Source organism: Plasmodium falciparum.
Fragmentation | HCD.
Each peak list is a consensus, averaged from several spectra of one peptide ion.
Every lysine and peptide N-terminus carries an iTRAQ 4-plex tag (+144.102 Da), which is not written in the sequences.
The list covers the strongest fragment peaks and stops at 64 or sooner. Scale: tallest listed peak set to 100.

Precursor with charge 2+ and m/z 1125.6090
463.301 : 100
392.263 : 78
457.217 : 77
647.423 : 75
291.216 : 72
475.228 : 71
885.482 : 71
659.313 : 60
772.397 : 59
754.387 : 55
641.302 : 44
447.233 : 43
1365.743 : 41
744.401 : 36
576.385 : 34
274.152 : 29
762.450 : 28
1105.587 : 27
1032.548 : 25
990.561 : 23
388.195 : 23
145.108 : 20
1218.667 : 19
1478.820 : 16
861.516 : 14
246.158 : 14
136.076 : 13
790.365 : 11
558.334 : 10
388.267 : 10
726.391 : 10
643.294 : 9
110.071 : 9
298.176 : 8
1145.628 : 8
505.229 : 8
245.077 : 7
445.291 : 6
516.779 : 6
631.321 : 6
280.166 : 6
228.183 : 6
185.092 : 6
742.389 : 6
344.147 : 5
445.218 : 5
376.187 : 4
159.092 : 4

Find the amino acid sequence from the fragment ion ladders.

The precursor at m/z 1125.6090, charge 2+, has a neutral mass of 2249.203 Da.

y series, read from the C-terminus, starting from water plus a proton (19.018):
y1 291.216: +272.198 = K(+144.10)
y2 392.263: +101.047 = T
y3 463.301: +71.038 = A
y4 576.385: +113.084 = L/I
y5 647.423: +71.038 = A
y6 762.450: +115.027 = D
y7 861.516: +99.066 = V
y8 990.561: +129.045 = E
y9 1105.587: +115.026 = D
y10 1218.667: +113.080 = L/I
y11 1365.743: +147.076 = F
y12 1478.820: +113.077 = L/I
From: last y ion; to: whole peptide (MH+); difference: 771.39 = residues not identified by this step

b ladder as read from the N-terminus, with a proton (1.007) as the base:
b1 274.152: +273.145 = E with the terminal +144.10
b2 388.195: +114.043 = N
b3 475.228: +87.033 = S
b5 659.313: +184.085 = perhaps P + S (order unknown)
b6 772.397: +113.084 = L/I
b7 885.482: +113.085 = L/I
b8 1032.548: +147.066 = F
b9 1145.628: +113.080 = L/I

The steps fix ENS<184.085>LLFLDEVDALATK, where a mass stands for residues that they leave open. L = Leu or Ile.

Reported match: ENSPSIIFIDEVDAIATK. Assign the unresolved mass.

The gap of 184.085 is PS, calculated 184.085.
Its calculated mass is 2249.203 Da, and the precursor gives 2249.203.

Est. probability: 99%
Peak identities:
  145.108 cleaved tag
  185.092 int SP
  245.077 int DE
  246.158 a1
  274.152 b1
  280.166 int PSI-H2O
  291.216 y1
  298.176 int PSI
  344.147 int DEV
  376.187 int FID
  388.195 b2
  392.263 y2
  445.291 y3-H2O
  447.233 a3
  457.217 b3-H2O
  463.301 y3
  475.228 b3
  505.229 int FIDE
  558.334 int PSIIF
  576.385 y4
  631.321 a5
  641.302 b5-H2O
  647.423 y5
  659.313 b5
  744.401 a6
  754.387 b6-H2O
  762.450 y6
  772.397 b6
  861.516 y7
  885.482 b7
  990.561 y8
  1032.548 b8
  1105.587 y9
  1145.628 b9
  1218.667 y10
  1365.743 y11
  1478.820 y12